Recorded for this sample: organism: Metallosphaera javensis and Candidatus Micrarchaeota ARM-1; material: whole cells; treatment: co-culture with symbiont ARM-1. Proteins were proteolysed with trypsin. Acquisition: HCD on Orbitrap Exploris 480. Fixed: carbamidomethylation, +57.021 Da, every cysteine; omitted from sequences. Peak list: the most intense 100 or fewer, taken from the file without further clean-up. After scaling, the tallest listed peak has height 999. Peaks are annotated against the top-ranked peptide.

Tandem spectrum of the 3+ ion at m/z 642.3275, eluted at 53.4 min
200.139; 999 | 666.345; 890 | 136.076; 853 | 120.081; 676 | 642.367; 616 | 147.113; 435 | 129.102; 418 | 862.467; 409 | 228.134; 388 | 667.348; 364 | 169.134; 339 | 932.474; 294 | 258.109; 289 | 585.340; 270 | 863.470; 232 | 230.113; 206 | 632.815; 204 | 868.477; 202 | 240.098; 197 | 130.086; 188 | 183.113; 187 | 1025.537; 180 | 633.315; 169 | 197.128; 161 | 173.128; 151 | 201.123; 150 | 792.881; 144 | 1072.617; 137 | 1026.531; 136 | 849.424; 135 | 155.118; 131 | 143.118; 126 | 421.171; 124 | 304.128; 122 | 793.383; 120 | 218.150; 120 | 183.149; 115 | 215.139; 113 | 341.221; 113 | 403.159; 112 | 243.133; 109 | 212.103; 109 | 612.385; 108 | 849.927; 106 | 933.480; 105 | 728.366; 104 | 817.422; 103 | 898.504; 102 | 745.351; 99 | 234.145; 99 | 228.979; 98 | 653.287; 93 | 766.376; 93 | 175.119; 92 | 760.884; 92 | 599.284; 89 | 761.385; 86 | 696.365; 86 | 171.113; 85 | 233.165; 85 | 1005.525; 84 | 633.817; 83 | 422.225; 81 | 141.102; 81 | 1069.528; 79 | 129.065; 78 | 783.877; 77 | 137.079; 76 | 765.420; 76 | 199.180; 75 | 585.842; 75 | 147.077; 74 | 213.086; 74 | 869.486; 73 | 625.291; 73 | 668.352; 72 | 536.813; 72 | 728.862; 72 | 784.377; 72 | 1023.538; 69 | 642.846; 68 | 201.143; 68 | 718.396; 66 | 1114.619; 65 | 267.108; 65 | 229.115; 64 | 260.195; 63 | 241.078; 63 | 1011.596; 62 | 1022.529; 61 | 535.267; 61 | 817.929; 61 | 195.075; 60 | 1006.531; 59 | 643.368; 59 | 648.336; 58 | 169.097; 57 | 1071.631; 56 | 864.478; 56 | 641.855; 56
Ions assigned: 147.113 y(1) +K, 218.150 y(2) +A, 932.474 y(8), 1069.528 y(9) +H, 535.267 y(9) 2+, 728.366 y(13) 2+, 792.881 y(14) 2+ +E, 849.424 y(15) 2+ +I, 228.134 b(2) +NL, 341.221 b(3) +I, 129.102 y(1)-H2O, 130.086 y(1)-NH3, 201.123 y(2)-NH3, 817.422 y(7)-H2O, 868.477 y(8)-CH4SO, 696.365 y(13)-CH4SO 2+, 760.884 y(14)-CH4SO 2+, 783.877 y(14)-H2O 2+, 200.139 a(2), 201.143 a(2) 13C, 728.862 y(13) 2+ 13C, 761.385 y(14)-CH4SO 2+ 13C, 784.377 y(14)-H2O 2+ 13C, 793.383 y(14) 2+ 13C, 849.927 y(15) 2+ 13C, 869.486 y(8)-CH4SO 13C, 933.480 y(8) 13C
Likeliest peptide: NLIEGSLEHPELM(+15.99)DLAK [confident]
Formula: C83H137N21O29S; Calculated mass: 1923.9612 Da; Error: -0.3 ppm; Intensity explained: 31%; Backbone bonds with an ion: 7 of 16; Measured neutral mass: 1923.961 Da